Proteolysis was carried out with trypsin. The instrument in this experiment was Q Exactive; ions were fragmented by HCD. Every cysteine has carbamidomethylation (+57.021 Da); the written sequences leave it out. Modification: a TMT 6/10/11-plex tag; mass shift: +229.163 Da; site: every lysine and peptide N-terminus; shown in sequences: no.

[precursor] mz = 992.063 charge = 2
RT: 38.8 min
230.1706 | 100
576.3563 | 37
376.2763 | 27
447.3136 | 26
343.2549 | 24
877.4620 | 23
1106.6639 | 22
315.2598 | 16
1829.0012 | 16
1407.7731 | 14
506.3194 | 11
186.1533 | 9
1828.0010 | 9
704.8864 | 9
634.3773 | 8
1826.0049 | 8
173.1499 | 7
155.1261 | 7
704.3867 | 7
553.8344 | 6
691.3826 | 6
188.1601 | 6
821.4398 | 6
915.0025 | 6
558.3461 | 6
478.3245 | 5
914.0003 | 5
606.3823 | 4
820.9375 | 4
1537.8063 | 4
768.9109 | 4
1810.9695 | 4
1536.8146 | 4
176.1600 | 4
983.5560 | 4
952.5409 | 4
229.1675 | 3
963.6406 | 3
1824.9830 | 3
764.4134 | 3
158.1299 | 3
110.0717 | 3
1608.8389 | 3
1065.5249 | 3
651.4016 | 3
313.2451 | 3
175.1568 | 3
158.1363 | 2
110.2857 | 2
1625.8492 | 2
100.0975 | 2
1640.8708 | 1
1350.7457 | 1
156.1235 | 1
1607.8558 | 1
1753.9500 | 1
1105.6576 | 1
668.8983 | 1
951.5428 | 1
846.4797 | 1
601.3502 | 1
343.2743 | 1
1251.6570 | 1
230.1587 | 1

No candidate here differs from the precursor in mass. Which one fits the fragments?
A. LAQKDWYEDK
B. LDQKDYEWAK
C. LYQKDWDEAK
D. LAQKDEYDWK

LYQKDWDEAK, option C. The matched b and y ions number 5 for A, 9 for B, 17 for C and 5 for D.

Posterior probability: 0.99
Ions assigned: 376.2763 y1, 447.3136 y2, 576.3563 y3, 691.3826 y4, 877.4620 y5, 1640.8708 y9, 820.9375 y9 2+, 343.2549 b1, 506.3194 b2, 634.3773 b3, 1106.6639 b5, 553.8344 b5 2+, 1407.7731 b7, 704.3867 b7 2+, 1536.8146 b8, 768.9109 b8 2+, 1607.8558 b9, 558.3461 y3-H2O, 315.2598 a1, 478.3245 a2, 606.3823 a3, 983.5560 p-NH3 2+, 601.3502 int QKD, 764.4134 int YQKD, 230.1706 cleaved tag, 704.8864 b7 2+ isotope, 821.4398 y9 2+ isotope, 1537.8063 b8 isotope